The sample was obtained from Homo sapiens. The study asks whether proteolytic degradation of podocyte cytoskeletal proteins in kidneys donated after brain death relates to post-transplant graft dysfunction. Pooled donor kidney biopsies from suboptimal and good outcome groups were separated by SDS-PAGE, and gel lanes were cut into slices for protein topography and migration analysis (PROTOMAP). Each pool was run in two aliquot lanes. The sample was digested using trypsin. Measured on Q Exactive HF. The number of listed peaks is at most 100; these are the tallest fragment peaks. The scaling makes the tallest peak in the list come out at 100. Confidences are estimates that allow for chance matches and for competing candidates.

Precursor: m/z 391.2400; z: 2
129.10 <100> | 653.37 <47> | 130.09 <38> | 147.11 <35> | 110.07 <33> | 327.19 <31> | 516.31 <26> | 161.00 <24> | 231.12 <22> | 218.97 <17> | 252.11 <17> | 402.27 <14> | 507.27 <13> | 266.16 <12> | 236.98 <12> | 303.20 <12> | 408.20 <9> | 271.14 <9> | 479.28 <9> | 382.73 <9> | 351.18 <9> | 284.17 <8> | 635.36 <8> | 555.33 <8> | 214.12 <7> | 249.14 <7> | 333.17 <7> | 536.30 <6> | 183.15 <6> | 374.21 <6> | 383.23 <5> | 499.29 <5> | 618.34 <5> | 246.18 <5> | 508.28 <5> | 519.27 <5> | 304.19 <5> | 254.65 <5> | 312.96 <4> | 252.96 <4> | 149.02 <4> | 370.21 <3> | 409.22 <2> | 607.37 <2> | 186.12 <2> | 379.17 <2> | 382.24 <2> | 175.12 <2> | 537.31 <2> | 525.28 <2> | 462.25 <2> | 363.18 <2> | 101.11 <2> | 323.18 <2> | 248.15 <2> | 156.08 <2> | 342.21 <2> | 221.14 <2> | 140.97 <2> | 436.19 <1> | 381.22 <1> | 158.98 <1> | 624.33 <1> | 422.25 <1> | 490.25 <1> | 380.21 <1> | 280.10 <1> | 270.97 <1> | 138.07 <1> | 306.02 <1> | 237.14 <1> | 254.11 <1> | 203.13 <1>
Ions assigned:
* 101.11 = a1
* 110.07 = H immonium
* 129.10 = y1-H2O
* 130.09 = y1-NH3
* 147.11 = y1
* 186.12 = int. NV-CO
* 214.12 = int. NV
* 246.18 = y2
* 248.15 = b2-H2O
* 249.14 = b2-NH3
* 252.11 = int. HN
* 266.16 = b2
* 271.14 = int. NVG
* 303.20 = y3
* 327.19 = y6++
* 351.18 = int. HNV
* 363.18 = b3-NH3
* 370.21 = int. NVGV
* 380.21 = b3
* 382.24 = parent-H2O++
* 382.73 = parent-NH3++
* 402.27 = y4
* 408.20 = int. HNVG
* 462.25 = b4-NH3
* 479.28 = b4
* 499.29 = y5-NH3
* 516.31 = y5
* 519.27 = b5-NH3
* 536.30 = b5
* 607.37 = a6
* 618.34 = b6-NH3
* 635.36 = b6
* 653.37 = y6
Top candidate: KHNVGVK 0.90
Formula: C34H60N12O9
Calculated mass: 780.4606 Da
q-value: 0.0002
From protein: Isocitrate dehydrogenase [NADP] cytoplasmic (IDH1, O75874)
Residues: 66-72
Species: Homo sapiens
Precursor neutral mass: 780.465 Da